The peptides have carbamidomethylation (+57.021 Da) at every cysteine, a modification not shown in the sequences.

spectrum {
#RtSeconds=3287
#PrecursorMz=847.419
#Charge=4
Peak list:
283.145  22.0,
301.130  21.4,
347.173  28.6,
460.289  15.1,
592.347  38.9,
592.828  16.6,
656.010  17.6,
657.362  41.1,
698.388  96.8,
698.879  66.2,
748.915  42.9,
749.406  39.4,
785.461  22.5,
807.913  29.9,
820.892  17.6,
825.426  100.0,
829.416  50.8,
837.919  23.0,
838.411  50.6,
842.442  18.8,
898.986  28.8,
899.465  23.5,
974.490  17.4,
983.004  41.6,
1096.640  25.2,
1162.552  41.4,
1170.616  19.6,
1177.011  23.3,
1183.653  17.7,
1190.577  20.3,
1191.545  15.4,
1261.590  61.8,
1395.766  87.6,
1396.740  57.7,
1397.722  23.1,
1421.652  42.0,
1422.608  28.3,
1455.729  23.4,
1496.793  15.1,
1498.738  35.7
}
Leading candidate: AFQYVETHGEVCPAN[+0.9840]WTPDSPTIKPSPAASK
Confidence in the match: less likely
Lower-ranked matches: AFQYVETHGEVCPANWTPDSPTIKPSPAASK selected as M+1 - less likely
Measured neutral mass: 3385.647 Da
Fragment ions, taking the likeliest candidate:
698.388,y(14)(2+)
1395.766,y(14)
1261.590,b(11)
748.915,y(15)(2+)
1421.652,b(12)
1162.552,b(10)
657.362,y(7)
592.347,y(12)(2+)
347.173,b(3)
1096.640,y(11)
899.465,y(17)(2+)
785.461,y(8)
656.010,y(19)(3+)
974.490,y(19)-H2O(2+)
1496.793,y(15)

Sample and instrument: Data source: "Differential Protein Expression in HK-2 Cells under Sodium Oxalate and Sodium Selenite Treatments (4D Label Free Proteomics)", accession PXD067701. The sample was obtained from Homo sapiens. Cleavage enzyme: trypsin. The peptide ions were fragmented by HCD; the mass spectrometer was Q Exactive.